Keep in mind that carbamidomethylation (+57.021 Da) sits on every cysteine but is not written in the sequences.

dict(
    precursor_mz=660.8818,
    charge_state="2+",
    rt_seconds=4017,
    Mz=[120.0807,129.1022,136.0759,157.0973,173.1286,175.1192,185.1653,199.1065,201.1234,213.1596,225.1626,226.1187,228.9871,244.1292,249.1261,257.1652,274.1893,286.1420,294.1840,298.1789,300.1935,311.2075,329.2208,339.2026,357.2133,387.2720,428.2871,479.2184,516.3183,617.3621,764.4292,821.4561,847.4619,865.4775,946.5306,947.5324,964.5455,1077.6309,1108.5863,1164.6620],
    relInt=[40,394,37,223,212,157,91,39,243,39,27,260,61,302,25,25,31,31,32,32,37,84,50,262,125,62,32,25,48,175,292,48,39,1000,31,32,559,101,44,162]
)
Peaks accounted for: 120.0807 (immonium F), 129.1022 (a2), 157.0973 (b2), 173.1286 (internal SL-CO), 175.1192 (y1), 185.1653 (internal LV-CO), 201.1234 (internal SL), 213.1596 (internal LV), 226.1187 (b3-H2O), 244.1292 (b3), 274.1893 (y2), 300.1935 (internal VSL), 329.2208 (a4), 339.2026 (b4-H2O), 357.2133 (b4), 387.2720 (y3), 516.3183 (y4), 617.3621 (y5), 764.4292 (y6), 847.4619 (y7-H2O), 865.4775 (y7), 946.5306 (y8-H2O), 947.5324 (y8-H2O isotope), 964.5455 (y8), 1077.6309 (y9), 1164.6620 (y10)
Peptide matches:
#1 GVSLVTFTEIVR, probability 99%
Elemental formula: C60H101N15O18 | Precursor mass error: +3.1 ppm | Explained intensity: 90%

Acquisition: For digestion, trypsin was used. Fragmentation: HCD; instrument: Orbitrap Exploris 480.